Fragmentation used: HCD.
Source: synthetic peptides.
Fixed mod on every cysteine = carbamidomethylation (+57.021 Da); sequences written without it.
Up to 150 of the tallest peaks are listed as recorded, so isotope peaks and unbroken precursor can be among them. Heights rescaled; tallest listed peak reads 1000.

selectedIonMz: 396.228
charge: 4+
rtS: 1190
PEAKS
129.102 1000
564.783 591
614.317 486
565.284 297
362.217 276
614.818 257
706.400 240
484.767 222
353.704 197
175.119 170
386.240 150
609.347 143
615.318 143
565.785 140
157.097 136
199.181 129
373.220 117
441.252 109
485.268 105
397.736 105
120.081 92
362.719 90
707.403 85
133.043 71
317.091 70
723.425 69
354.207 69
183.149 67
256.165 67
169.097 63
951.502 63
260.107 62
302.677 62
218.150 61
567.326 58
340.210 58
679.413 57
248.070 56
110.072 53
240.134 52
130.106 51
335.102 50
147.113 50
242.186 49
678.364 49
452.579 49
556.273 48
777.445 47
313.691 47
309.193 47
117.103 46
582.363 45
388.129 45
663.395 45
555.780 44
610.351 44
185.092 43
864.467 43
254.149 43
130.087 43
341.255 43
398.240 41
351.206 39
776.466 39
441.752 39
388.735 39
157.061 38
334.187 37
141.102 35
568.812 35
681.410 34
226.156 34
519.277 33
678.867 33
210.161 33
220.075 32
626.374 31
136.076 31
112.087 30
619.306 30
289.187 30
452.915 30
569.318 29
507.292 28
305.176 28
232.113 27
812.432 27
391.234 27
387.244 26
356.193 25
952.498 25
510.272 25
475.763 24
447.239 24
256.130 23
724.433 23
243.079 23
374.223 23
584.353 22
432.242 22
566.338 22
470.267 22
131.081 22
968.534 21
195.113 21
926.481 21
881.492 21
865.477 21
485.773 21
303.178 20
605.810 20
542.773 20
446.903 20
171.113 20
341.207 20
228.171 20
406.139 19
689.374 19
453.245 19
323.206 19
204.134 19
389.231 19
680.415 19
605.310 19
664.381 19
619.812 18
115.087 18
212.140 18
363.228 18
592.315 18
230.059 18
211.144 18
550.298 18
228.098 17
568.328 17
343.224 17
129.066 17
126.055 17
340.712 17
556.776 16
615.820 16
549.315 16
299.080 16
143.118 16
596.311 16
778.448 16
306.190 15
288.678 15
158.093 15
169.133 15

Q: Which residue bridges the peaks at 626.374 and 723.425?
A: Here the gap is 97.051, a match for proline (P) with its residue mass of 97.053.

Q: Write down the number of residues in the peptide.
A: The peptide is 14 residues long.

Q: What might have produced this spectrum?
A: LIKVCSSAPPRPTR
Probability: 0.99

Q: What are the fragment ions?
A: 112.087: imm. R-NH3, 133.043: imm. C(cam), 141.102: int AP-CO, 158.093: y1-NH3, 169.097: int AP, 169.133: b3-H2O^2, 175.119: y1, 195.113: int PP, 199.181: a2, 220.075: int CS-CO, 228.171: int KV, 230.059: int CS-H2O, 232.113: int VC-CO, 242.186: int IK, 248.070: int CS, 256.130: int SAP, 260.107: int VC, 305.176: y5-NH3^2, 313.691: y5^2, 317.091: int CSS-H2O, 335.102: int CSS, 341.255: int IKV, 351.206: b6^2, 353.704: y6-NH3^2, 354.207: y6-NH3^2 M+1, 356.193: y3-NH3, 362.217: y6^2, 362.719: y6^2 M+1, 373.220: y3, 374.223: y3 M+1, 406.139: int CSSA, 432.242: y8-H2O^2, 441.252: y8^2, 441.752: y8^2 M+1, 452.579: y12^3, 452.915: y12^3 M+1, 453.245: y12^3 M+2, 475.763: y9-H2O^2, 484.767: y9^2, 485.268: y9^2 M+1, 485.773: y9^2 M+2, 549.315: int PPRPT, 555.780: y10-H2O^2, 556.273: y10-NH3^2, 556.776: y10-NH3^2 M+1, 564.783: y10^2, 565.284: y10^2 M+1, 565.785: y10^2 M+2, 605.310: y11-H2O^2, 605.810: y11-H2O^2 M+1, 609.347: y5-NH3, 610.351: y5-NH3 M+1, 614.317: y11^2, 614.818: y11^2 M+1, 615.318: y11^2 M+2, 615.820: y11^2 M+3, 626.374: y5, 678.364: y12^2, 678.867: y12^2 M+1, 706.400: y6-NH3, 707.403: y6-NH3 M+1, 723.425: y6, 724.433: y6 M+1, 777.445: y7-NH3, 778.448: y7-NH3 M+1, 864.467: y8-NH3, 865.477: y8-NH3 M+1, 881.492: y8, 951.502: y9-NH3, 952.498: y9-NH3 M+1, 968.534: y9

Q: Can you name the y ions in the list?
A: y1, y3, y5, y6, y8, y9, y10, y11 and y12.

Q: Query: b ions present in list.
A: b6.

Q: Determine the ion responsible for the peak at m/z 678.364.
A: The identity of the m/z 678.364 peak is y12^2: the last 12 residues (KVCSSAPPRPTR), charge 2+.